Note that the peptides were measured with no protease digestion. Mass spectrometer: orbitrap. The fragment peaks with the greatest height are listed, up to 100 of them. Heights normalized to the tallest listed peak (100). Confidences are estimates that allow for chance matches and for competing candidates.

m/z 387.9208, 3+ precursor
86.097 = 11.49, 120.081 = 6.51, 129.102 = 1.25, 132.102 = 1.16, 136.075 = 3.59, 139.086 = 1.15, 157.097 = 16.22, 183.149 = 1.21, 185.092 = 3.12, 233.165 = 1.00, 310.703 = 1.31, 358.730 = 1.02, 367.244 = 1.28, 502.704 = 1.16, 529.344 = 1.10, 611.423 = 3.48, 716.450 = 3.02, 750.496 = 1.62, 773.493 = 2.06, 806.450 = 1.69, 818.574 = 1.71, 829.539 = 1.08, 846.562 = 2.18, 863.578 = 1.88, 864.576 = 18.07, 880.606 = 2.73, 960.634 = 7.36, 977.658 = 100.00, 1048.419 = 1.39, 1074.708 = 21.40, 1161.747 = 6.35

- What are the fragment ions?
  - y8, 977.658
- y9, 1074.708
- a2, 157.097
- immonium L/I, 86.097
- y8-NH3, 960.634
- parent, 1161.747
- y5, 611.423
- b2, 185.092
- y7, 880.606
- y7-NH3, 863.578
- y6-NH3, 750.496
- internal PLR, 367.244
- y1, 132.102
- y9-NH3++, 529.344

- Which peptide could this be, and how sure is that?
  SPPLRPRLLL (99%)

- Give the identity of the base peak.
  m/z 977.658 is y8: the last 8 residues (PLRPRLLL), charge 1+.

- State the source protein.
  Attractin (ATRN, O75882), residues 54 to 63.

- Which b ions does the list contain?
  b2.

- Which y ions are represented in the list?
  y1, y5, y7, y8 and y9.